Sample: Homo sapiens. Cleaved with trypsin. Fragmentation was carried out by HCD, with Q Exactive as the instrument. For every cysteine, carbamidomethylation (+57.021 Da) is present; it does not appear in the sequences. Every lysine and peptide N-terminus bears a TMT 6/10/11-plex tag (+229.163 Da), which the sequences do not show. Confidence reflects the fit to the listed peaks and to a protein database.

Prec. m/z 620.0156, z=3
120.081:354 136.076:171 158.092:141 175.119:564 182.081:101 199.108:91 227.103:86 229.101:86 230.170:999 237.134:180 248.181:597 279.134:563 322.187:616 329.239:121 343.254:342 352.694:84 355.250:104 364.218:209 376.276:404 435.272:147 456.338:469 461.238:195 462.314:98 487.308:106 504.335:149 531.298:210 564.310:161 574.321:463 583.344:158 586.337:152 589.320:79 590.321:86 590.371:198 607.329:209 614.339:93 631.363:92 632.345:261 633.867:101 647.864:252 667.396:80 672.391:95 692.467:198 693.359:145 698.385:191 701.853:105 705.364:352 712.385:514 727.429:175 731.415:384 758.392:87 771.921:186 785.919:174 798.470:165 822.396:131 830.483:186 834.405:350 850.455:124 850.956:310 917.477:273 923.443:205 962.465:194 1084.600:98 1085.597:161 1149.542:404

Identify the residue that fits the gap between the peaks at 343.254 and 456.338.
The gap comes to 113.084. The residue that fits is leucine or isoleucine (L/I), residue mass 113.084.

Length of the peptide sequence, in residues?
Residues: 13.

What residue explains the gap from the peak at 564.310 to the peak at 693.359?
The separation is 129.049, consistent with glutamate (E) at residue mass 129.043.

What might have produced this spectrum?
LLPRPETEEEFLR
Probability correct: 0.99

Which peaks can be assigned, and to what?
120.081 Imm-F | 158.092 y1-NH3 | 175.119 y1 | 230.170 whole tag | 343.254 b1 | 355.250 b4^2+ | 435.272 y3 | 456.338 b2 | 564.310 y4 | 583.344 b8^2+ | 614.339 prec-NH3^3+ | 647.864 b9^2+ | 692.467 b4-NH3 | 693.359 y5 | 701.853 y11^2+ | 712.385 b10^2+ | 758.392 y12^2+ | 785.919 b11^2+ | 822.396 y6 | 923.443 y7 | 1149.542 y9

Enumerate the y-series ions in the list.
y1, y3, y4, y5, y6, y7, y9, y11 and y12.

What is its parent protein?
Caspase recruitment domain-containing protein 11 (CARD11, Q9BXL7), residues 1089 to 1101.

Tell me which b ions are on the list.
b1, b2, b4, b8, b9, b10 and b11.